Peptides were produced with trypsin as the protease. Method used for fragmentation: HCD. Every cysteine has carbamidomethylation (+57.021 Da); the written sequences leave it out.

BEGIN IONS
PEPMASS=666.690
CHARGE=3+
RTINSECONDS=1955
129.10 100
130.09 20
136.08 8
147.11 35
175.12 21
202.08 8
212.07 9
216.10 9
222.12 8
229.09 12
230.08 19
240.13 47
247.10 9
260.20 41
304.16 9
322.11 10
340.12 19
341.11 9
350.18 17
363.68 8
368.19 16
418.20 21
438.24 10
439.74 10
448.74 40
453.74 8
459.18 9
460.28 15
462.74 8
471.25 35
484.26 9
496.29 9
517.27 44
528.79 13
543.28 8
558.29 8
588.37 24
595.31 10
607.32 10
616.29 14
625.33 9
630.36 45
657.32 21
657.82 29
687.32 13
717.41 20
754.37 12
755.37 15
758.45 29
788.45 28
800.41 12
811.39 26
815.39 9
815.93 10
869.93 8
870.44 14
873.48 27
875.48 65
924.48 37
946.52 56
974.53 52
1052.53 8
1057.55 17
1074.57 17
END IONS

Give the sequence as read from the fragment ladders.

The precursor is at m/z 666.690, its charge is 3+, and its neutral mass is 1997.048 Da.

Stepping through the y ions from the C-terminus, beginning from water plus a proton (19.018):
y1 147.11: +128.09 = K
y2 260.20: +113.09 = L/I
y4 460.28: +200.08 = possibly A + E
y5 588.37: +128.09 = K
y6 717.41: +129.04 = E
y7 788.45: +71.04 = A
y8 875.48: +87.03 = S
y9 946.52: +71.04 = A
y10 1074.57: +128.05 = Q
Subtract the last y ion from the whole peptide (MH+): 923.49 = a gap that this step does not resolve

b series from the N-terminal end, starting value H+ (1.007):
b 240.13: +239.12 = a gap that this step does not resolve
b 368.19: +128.06 = Q
b 496.29: +128.10 = K
b 625.33: +129.04 = E
b 754.37: +129.04 = E
b 811.39: +57.02 = G
b 924.48: +113.09 = L/I
b 1052.53: +128.05 = Q

Result: {239.12}QKEEGLQASAEK{200.08}LK, incomplete where a mass is shown. Each L may be isoleucine.

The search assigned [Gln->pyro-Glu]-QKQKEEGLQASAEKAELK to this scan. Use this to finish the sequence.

- [Gln->pyro-Glu]-QK: calculated 239.127, observed 239.12
- AE: calculated 200.080, observed 200.08
Whole peptide: calculated 1997.043 Da, measured 1997.048.

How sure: confident, 99%
Peak annotations: {"129.10": "y1-H2O", "130.09": "y1-NH3", "147.11": "y1", "222.12": "b2-H2O", "240.13": "b2", "260.20": "y2", "304.16": "b5-H2O²⁺", "350.18": "b3-H2O", "368.19": "b3", "438.24": "y8²⁺", "453.74": "b8-H2O²⁺", "460.28": "y4", "462.74": "b8²⁺", "496.29": "b4", "528.79": "y10-H2O²⁺", "588.37": "y5", "607.32": "b5-H2O", "625.33": "b5", "717.41": "y6", "754.37": "b6", "788.45": "y7", "811.39": "b7", "815.93": "y15²⁺", "869.93": "b16²⁺", "870.44": "b16²⁺+i", "875.48": "y8", "924.48": "b8", "946.52": "y9", "1052.53": "b9", "1057.55": "y10-NH3", "1074.57": "y10"}